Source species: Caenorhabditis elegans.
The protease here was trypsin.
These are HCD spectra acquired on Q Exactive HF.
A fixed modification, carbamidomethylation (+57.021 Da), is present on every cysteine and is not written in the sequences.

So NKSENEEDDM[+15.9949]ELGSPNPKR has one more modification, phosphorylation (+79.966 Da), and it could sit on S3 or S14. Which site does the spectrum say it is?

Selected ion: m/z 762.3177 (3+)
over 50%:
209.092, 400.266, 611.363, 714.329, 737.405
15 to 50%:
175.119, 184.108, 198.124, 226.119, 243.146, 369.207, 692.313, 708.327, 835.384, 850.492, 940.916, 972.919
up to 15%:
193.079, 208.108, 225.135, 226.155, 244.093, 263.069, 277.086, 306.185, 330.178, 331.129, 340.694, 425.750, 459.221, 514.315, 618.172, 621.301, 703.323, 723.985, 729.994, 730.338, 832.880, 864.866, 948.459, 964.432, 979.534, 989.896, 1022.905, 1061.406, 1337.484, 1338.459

It sits on S14: NKSENEEDDM[+15.9949]ELGS[+79.9663]PNPKR. S14, not S3, is consistent with b4 at 459.221, y7 at 835.384 and b9 at 1061.406.

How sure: very high, 99%
Assigned peaks:
* 175.119 = y1
* 225.135 = b2-H2O
* 226.119 = b2-NH3
* 226.155 = int(PK)
* 243.146 = b2
* 244.093 = int(EN)
* 263.069 = int(DM[+15.9949])
* 277.086 = int(M[+15.9949]E)
* 306.185 = y5 2+
* 330.178 = b3
* 340.694 = y6-H3PO4 2+
* 369.207 = y7-H3PO4 2+
* 400.266 = y3
* 425.750 = y8-H3PO4 2+
* 459.221 = b4
* 514.315 = y4
* 611.363 = y5
* 621.301 = y11-H3PO4 2+
* 737.405 = y7-H3PO4
* 835.384 = y7
* 850.492 = y8-H3PO4
* 948.459 = y8
* 972.919 = y17-H3PO4 2+
* 979.534 = y9-H3PO4
* 1061.406 = b9
* 1337.484 = b11